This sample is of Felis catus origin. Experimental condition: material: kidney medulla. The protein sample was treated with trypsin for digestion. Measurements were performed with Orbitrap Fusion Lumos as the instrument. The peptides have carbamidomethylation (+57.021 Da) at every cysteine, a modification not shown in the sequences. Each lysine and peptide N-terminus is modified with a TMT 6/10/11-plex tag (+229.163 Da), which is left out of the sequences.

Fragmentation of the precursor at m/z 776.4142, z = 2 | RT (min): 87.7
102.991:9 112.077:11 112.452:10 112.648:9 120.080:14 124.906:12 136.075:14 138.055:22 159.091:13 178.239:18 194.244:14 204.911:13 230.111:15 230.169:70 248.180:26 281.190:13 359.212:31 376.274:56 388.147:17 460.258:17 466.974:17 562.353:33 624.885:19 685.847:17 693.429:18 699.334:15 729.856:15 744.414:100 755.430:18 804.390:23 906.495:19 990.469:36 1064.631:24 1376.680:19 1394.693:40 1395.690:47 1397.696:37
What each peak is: 159.091 is imm(W), 230.169 is intact tag, 359.212 is b1, 376.274 is y1, 460.258 is b2, 562.353 is y2, 804.390 is b6, 906.495 is y5, 990.469 is b7
Best match: ETGETGWWK
Chance of being right: 0.99
Elemental formula: C66[13C]8H108N14[15N]2O20
Monoisotopic mass: 1550.8135 Da
Error: +0.2 ppm
Backbone bonds with an ion: 6 of 8
Protein's organism: Felis catus
Order not fixed by the main ion series: G3-E4, T5-G6